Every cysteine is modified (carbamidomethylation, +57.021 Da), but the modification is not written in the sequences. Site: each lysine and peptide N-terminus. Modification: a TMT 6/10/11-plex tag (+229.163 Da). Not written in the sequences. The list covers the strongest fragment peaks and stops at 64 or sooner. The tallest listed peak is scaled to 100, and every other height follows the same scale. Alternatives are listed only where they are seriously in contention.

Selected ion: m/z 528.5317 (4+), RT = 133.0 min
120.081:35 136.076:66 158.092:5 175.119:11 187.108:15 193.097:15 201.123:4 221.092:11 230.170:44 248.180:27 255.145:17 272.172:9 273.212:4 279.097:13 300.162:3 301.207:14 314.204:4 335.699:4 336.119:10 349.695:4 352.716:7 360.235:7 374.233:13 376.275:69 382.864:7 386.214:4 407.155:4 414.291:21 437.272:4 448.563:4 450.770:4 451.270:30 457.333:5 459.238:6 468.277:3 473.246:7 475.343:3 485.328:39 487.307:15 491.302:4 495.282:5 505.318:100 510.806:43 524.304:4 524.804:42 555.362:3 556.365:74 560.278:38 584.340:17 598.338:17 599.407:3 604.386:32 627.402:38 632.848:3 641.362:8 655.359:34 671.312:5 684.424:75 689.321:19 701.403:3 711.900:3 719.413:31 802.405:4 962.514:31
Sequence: CKPGFFNLESSNPR - 99%
Calculated mass: 2110.1035 Da
Matched intensity: 28%
Backbone bonds with an ion: 11 of 13
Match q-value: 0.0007
Protein's organism: Homo sapiens
Precursor neutral mass: 2110.098 Da
Residues whose order the peaks leave open: C1-K2, P3-G4
Interpreted peaks:
120.081 35 immonium F
136.076 66 ?
158.092 5 y(1)-NH3+
175.119 11 y(1)+
187.108 15 ?
193.097 15 ?
201.123 4 ?
221.092 11 ?
230.170 44 cleaved tag
248.180 27 ?
255.145 17 y(2)-NH3+
272.172 9 y(2)+
273.212 4 ?
279.097 13 ?
300.162 3 ?
301.207 14 ?
314.204 4 ?
335.699 4 ?
336.119 10 ?
349.695 4 ?
352.716 7 ?
360.235 7 ?
374.233 13 b(2)++
376.275 69 ?
382.864 7 ?
386.214 4 y(3)+
407.155 4 ?
414.291 21 ?
437.272 4 ?
448.563 4 ?
450.770 4 ?
451.270 30 b(4)++
457.333 5 ?
459.238 6 ?
468.277 3 ?
473.246 7 y(4)+
475.343 3 ?
485.328 39 ?
487.307 15 ?
491.302 4 ?
495.282 5 ?
505.318 100 ?
510.806 43 ?
524.304 4 ?
524.804 42 b(5)++
555.362 3 ?
556.365 74 ?
560.278 38 y(5)+
584.340 17 ?
598.338 17 b(6)++
599.407 3 ?
604.386 32 ?
627.402 38 ?
632.848 3 ?
641.362 8 ?
655.359 34 b(7)++
671.312 5 y(6)-H2O+
684.424 75 ?
689.321 19 y(6)+
701.403 3 ?
711.900 3 b(8)++
719.413 31 ?
802.405 4 y(7)+
962.514 31 ?

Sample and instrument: Sample from Homo sapiens. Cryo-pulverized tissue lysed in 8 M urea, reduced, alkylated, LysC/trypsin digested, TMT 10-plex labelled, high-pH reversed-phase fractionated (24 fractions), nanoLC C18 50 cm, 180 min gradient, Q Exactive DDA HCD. Experimental condition: material: lung tissue; clinical group: never-smoker lung adenocarcinoma without EGFR or ALK alteration; extract: tryptic peptides, high-pH reversed-phase fraction, global proteome; fraction: 20. Digestion enzyme: trypsin. Instrument = Q Exactive; fragmentation = HCD.